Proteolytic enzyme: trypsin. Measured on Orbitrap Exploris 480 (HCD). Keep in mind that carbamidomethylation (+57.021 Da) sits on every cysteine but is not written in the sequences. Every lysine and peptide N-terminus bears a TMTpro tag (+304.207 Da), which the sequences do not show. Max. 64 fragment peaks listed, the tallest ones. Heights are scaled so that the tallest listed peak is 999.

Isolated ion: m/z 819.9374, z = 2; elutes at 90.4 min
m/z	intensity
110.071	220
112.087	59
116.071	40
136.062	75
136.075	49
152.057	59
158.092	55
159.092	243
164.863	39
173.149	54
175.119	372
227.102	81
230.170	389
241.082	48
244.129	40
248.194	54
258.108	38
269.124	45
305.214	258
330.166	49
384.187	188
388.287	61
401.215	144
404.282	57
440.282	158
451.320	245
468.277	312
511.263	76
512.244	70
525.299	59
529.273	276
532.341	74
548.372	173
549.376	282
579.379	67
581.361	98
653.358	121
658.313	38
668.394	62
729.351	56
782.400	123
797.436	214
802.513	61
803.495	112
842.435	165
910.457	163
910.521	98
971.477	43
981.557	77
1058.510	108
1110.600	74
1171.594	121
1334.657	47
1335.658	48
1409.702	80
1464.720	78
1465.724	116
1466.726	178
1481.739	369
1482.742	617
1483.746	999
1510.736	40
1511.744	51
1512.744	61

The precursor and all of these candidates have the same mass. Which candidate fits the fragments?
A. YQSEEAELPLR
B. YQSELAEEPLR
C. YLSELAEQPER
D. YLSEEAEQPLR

C

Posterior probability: 99%
Labelled peaks: 175.12 y1 | 468.28 b1 | 529.27 y4 | 305.21 tag ion | 797.44 b4 | 384.19 y3-NH3 | 842.44 y7 | 440.28 a1 | 401.22 y3 | 1171.59 y10 | 1058.51 y9 | 910.52 b5 | 581.36 b2 | 981.56 b6 | 511.26 y4-H2O | 1110.60 b7 | 512.24 y4-NH3 | 668.39 b3 | 112.09 Imm-R-NH3 | 729.35 y6 | 158.09 y1-NH3 | 330.17 int(LSE) | 136.08 Imm-Y | 971.48 y8 | 658.31 y5